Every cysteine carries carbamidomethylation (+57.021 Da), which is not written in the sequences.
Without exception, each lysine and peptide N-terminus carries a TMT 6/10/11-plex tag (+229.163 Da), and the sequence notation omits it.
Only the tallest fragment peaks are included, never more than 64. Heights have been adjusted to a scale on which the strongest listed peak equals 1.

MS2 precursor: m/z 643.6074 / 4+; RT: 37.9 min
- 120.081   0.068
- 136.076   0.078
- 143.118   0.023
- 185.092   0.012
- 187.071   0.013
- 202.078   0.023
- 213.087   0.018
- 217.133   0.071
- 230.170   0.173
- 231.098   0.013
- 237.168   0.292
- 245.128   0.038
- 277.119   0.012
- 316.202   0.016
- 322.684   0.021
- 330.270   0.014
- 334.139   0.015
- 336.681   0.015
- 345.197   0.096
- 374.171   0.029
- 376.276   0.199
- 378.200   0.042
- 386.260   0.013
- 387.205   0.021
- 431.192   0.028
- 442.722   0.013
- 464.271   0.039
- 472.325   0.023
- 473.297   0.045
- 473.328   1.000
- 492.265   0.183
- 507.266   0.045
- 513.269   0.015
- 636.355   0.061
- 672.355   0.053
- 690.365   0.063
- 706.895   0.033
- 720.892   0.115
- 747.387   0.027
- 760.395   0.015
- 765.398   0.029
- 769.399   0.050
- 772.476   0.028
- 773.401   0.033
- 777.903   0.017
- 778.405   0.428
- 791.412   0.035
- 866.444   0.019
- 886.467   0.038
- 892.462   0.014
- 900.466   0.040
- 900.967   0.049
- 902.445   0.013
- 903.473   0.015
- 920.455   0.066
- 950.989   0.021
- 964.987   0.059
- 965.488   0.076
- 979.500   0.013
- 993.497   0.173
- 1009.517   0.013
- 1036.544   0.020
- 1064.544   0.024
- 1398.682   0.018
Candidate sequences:
* DFPTTEYKDPFEGLPK [fairly confident]
Modified residues: only the fixed ones
Calculated mass: 2570.3877 Da
Intensity explained: 86%
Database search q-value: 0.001
Residues whose order the peaks leave open: P3-T4, Y7-K8, P10-F11
Fragment ions:
376.28 y1
473.33 y2
237.17 y2++
772.48 y5
345.20 b1
492.27 b2
690.37 b4
791.41 b5
920.46 b6
720.89 b8++
778.41 b9++
900.47 b11++
964.99 b12++
993.50 b13++
672.36 b4-H2O
773.40 b5-H2O
902.45 b6-H2O
769.40 b9-H2O++
464.27 a2
892.46 a6
185.09 int DP-CO
187.07 int EG
213.09 int DP
217.13 int FP-CO
231.10 int TE
245.13 int FP
277.12 int FE
334.14 int FEG
374.17 int PFE
431.19 int PFEG
636.36 int YKD
765.40 int EYKD
120.08 immonium F
136.08 immonium Y
230.17 tag ion
900.97 b11++ iso1
965.49 b12++ iso1

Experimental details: The origin of the sample is Chryseobacterium sp. P567. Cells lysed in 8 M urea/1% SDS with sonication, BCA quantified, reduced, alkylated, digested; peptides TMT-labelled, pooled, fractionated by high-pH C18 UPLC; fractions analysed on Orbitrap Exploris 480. Conditions of this sample: strain: WX1; material: cells; time: 24 h; medium: doxycycline degradation medium. Proteins were digested with trypsin. Mass spectrometer: Orbitrap Exploris 480. Fragmentation method: HCD.